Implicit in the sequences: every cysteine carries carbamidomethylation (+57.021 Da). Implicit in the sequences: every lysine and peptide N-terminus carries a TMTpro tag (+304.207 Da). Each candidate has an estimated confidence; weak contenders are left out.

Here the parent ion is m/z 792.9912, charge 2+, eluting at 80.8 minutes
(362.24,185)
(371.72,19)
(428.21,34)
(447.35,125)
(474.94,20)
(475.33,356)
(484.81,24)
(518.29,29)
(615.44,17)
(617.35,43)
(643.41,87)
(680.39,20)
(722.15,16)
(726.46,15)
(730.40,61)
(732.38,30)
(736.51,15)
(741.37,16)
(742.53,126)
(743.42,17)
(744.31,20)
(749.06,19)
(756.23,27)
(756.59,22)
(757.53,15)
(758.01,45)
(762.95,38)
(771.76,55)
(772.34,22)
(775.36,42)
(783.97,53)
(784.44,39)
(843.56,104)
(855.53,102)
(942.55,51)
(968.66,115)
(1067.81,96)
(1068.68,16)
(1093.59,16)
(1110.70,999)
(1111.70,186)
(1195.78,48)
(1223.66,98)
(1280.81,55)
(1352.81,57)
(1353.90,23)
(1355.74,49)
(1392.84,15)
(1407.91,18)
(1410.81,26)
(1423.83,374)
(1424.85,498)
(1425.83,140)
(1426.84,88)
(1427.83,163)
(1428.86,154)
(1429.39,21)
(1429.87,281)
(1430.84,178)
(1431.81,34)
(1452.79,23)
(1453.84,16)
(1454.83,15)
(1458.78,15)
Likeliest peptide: GLPAVLIVQSQR (confident, 99%)
Monoisotopic mass: 1583.9684 Da
Explained intensity: 51%
Backbone bonds with an ion: 9 of 11
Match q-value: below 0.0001
Protein: Putative secreted tripeptidylaminopeptidase (KY5_0355c, A0A291Q1H4)
Residues: 443-454
Species: Streptomyces formicae
Precursor neutral mass: 1583.968 Da
Order not shown by the fragments: P3-A4, S10-Q11
Annotation:
b1+: 362.24
a2+: 447.35
b2+: 475.33
y4+: 518.29
y5+: 617.35
b4+: 643.41
y6+: 730.40
b5+: 742.53
b5+ isotope: 743.42
prec-H2O++: 783.97
y7+: 843.56
b6+: 855.53
y8+: 942.55
b7+: 968.66
b8+: 1067.81
b8+ isotope: 1068.68
y10+: 1110.70
y10+ isotope: 1111.70
b9+: 1195.78
y11+: 1223.66
b11-H2O+: 1392.84
b11+: 1410.81

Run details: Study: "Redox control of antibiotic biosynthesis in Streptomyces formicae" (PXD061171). The origin of the sample is Streptomyces formicae. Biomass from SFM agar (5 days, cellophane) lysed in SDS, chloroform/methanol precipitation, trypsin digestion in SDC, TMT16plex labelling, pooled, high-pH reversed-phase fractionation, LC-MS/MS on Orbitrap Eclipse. Recorded for this sample: material: whole-cell biomass; medium: SFM agar; time: 5 days growth. Digestion enzyme: trypsin. The peptide ions were fragmented by CID; the mass spectrometer was Orbitrap Eclipse. Fragments were measured at unit resolution, so match them within 0.5 m/z.